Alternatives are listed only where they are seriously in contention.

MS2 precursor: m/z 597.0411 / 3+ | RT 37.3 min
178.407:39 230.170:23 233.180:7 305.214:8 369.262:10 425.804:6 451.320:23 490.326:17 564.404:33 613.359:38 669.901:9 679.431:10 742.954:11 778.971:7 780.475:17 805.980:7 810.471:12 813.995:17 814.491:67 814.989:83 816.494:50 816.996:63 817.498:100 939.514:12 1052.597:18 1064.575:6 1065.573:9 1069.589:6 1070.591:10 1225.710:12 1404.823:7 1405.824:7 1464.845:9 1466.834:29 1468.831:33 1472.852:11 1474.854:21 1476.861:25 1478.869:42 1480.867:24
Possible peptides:
#1 [TMTpro]-K[TMTpro]LEMDLK[TMTpro] (99%)
PTMs: a TMTpro tag on the N-terminus, a TMTpro tag on K1 and a TMTpro tag on K7 | Molecular formula: C62[13C]21H144N12[15N]6O21S | Calculated mass: 1788.1001 Da | Precursor mass error: +0.8 ppm | Matched intensity: 22% | Bonds covered: 6 of 6 | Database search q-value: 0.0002 | Taxon: Homo sapiens | Neutral mass: 1788.101 Da | Order taken from the database: none
Fragment assignments: y1 451.320, y2 564.404, y3 679.431, y4 810.471, y5 939.514, y6 1052.597, b1^2+ 369.262, b2^2+ 425.804, b3^2+ 490.326, b5 1225.710, b5^2+ 613.359, b6^2+ 669.901, intact tag 305.214

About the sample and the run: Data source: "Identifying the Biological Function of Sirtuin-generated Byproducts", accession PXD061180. The sample was sourced from Homo sapiens. Sample conditions: strain: HCT116; material: cell lysate; extract: soluble fraction after 48-58 °C heat gradient; multiplexed treatments: water control, O-acetyl-ADP-ribose, ADP-ribose, nicotinamide, NAD, AMP (1 mM each). Digestion of the proteins employed trypsin. Mass spectrometer: Orbitrap Fusion Lumos. Fragmentation method: HCD.